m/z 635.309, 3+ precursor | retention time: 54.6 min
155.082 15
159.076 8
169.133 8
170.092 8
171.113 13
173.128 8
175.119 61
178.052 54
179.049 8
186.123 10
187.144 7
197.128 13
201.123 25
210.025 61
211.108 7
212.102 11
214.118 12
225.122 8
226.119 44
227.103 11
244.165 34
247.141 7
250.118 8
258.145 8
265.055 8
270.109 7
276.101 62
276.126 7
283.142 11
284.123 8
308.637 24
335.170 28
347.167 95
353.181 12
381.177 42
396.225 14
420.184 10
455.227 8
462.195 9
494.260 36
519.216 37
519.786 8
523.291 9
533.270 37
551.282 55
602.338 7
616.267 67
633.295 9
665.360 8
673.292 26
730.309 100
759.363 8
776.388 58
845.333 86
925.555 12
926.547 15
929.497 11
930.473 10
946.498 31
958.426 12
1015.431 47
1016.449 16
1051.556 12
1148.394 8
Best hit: PGPELGPQLGLDGGPGDGDR
Confidence in the match: firm
Chemical formula: C80H126N24O30; Monoisotopic mass: 1902.9072 Da; Matched intensity: 65%; Bonds covered: 15 of 19; From protein: Enhancer of mRNA-decapping protein 4 (EDC4, Q6P2E9); Residues: 785-804; Organism: Homo sapiens; Observed mass: 1902.905 Da; Order not fixed by the main ion series: P1-G2, P3-E4, P7-Q8, G18-D19
Labelled peaks: b2 (155.082) | LG internal (171.113) | y1 (175.119) | GGP internal (212.102) | PQ internal (226.119) | PE internal (227.103) | PGD internal (270.109) | GPQ internal (283.142) | GPE internal (284.123) | y6++ (308.637) | y3 (347.167) | a4 (353.181) | b4 (381.177) | LGPQ internal (396.225) | y4 (462.195) | b5 (494.260) | y5 (519.216) | a6 (523.291) | b6-H2O (533.270) | b6 (551.282) | y6 (616.267) | y7 (673.292) | y8 (730.309) | b8-NH3 (759.363) | b8 (776.388) | y9 (845.333) | b10 (946.498) | y10 (958.426) | y11 (1015.431)

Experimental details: In terms of species, the sample is from Homo sapiens. Sample conditions: strain: HEK-293; material: cells; method: Q Exactive shotgun LC-MS/MS. The enzyme used for digestion was trypsin. Ions fragmented via HCD.